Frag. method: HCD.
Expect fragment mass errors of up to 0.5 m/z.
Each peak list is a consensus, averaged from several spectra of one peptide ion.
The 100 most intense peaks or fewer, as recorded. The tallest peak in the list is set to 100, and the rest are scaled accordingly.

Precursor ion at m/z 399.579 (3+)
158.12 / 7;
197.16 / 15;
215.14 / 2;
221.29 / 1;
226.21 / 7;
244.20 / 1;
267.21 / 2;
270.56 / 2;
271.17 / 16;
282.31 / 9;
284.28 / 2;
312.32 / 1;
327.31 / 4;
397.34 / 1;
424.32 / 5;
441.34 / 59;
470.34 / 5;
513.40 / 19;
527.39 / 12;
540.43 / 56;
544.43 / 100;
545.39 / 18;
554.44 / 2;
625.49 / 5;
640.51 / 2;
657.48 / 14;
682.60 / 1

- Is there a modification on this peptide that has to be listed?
  No.

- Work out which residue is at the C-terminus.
  Arginine, i.e. R.

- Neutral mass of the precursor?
  1195.715 Da, i.e. (m/z − 1.00728) × 3.

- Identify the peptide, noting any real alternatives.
  GRLNVLGNVVR
ID confidence: secure, 99%

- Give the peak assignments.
  158.12 → y1-NH3
197.16 → b2-NH3
424.32 → b4-NH3
441.34 → b4
470.34 → y4-NH3
527.39 → y5-NH3
540.43 → b5
544.43 → y5
545.39 → y5 13C
640.51 → y6-NH3
657.48 → y6

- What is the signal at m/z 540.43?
  The peak at m/z 540.43 is assigned to b5, which represents the first 5 residues (GRLNV), charge 1+.

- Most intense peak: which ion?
  m/z 544.43 corresponds to y5, i.e. the last 5 residues (GNVVR), charge 1+.